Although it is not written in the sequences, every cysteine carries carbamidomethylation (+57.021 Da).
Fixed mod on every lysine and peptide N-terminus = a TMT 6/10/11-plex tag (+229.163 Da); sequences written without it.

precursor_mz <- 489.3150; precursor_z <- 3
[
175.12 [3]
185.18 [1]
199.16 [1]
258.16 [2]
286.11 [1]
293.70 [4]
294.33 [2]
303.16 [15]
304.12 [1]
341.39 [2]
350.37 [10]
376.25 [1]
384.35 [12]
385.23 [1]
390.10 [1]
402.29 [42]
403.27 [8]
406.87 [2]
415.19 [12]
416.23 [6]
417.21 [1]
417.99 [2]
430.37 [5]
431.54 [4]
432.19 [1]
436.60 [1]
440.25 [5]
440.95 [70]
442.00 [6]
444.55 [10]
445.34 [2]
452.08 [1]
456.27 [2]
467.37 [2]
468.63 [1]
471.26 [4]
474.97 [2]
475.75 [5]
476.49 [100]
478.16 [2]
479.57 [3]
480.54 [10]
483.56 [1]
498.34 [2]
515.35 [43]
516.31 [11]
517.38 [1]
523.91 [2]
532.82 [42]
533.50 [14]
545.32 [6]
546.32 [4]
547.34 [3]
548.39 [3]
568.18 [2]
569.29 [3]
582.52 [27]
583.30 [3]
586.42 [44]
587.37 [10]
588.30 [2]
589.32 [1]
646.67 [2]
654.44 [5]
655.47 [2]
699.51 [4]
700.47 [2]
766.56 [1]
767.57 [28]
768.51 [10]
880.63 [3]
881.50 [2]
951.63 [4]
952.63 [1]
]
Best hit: LVPDLLAIVQR
Confidence: confident, 99%
PTMs: only the fixed ones
Monoisotopic mass: 1464.9231 Da
Precursor mass error: +0.1 ppm
Intensity explained: 78%
Cleavages seen: 7 of 10
Protein: HEAT repeat-containing protein 1 (HEATR1, Q9H583)
Observed mass: 1464.923 Da
Order not fixed by the main ion series: L1-D4
Marked peaks: b7^2 at 476.49 | b6^2 at 440.95 | y5 at 586.42 | y4 at 515.35 | y3 at 402.29 | b8^2 at 532.82 | b5 at 767.57 | b9^2 at 582.52 | y2 at 303.16 | b5^2 or y3-18 at 384.35 | y4 iso1 at 516.31 | y5 iso1 at 587.37 | y6^2 at 350.37 | b5 iso1 at 768.51 | y3 iso1 at 403.27 | b4 at 654.44 | b7 at 951.63 | y6 at 699.51 | y5^2 at 293.70 | y1 at 175.12 | b6 at 880.63 | b8-18^2 at 523.91 | b7-18^2 at 467.37 | b10^2 at 646.67 | y4-17 at 498.34 | b4 iso1 at 655.47 | b6 iso1 at 881.50 | y6 iso1 at 700.47 | b7 iso1 at 952.63

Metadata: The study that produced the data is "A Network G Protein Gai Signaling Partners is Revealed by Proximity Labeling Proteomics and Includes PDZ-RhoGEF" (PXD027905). Sample from Homo sapiens. Proteolysis was carried out with trypsin. Measured on Orbitrap Fusion (CID). Fragment masses are of low resolution, good to about 0.5 m/z.